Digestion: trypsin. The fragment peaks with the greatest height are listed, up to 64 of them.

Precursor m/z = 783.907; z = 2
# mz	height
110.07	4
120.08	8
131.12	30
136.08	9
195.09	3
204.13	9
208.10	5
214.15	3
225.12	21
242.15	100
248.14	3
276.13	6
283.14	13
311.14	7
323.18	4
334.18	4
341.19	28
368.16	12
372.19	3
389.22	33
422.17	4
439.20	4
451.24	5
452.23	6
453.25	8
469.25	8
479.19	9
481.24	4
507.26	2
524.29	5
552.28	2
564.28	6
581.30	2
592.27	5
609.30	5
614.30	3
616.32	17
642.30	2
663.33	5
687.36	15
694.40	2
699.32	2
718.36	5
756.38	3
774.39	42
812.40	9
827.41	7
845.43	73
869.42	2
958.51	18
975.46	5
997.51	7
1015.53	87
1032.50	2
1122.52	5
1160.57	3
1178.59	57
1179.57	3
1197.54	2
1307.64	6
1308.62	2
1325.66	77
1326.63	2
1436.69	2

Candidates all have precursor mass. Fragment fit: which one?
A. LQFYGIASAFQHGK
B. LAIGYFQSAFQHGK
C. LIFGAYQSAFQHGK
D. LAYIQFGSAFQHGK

A, which is LQFYGIASAFQHGK. Ion matches (b and y): 16 for A, 6 for B, 6 for C and 6 for D.

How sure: confident, 99%
Ion assignments: 204.13: y2; 341.19: y3; 469.25: y4; 616.32: y5; 687.36: y6; 774.39: y7; 845.43: y8; 958.51: y9; 1015.53: y10; 1178.59: y11; 1325.66: y12; 663.33: y12 2+; 242.15: b2; 389.22: b3; 552.28: b4; 609.30: b5; 323.18: y3-H2O; 451.24: y4-H2O; 452.23: y4-NH3; 756.38: y7-H2O; 827.41: y8-H2O; 1160.57: y11-H2O; 1307.64: y12-H2O; 1436.69: y13-NH3; 718.36: y13-H2O 2+; 225.12: b2-NH3; 372.19: b3-NH3; 592.27: b5-NH3; 214.15: a2; 524.29: a4; 195.09: HG internal; 248.14: QF-CO internal; 276.13: QF internal; 283.14: FY-CO internal; 311.14: FY internal; 334.18: YGI internal; 368.16: FYG internal; 439.20: QFY internal; 481.24: FYGI internal; 110.07: imm. H; 120.08: imm. F; 136.08: imm. Y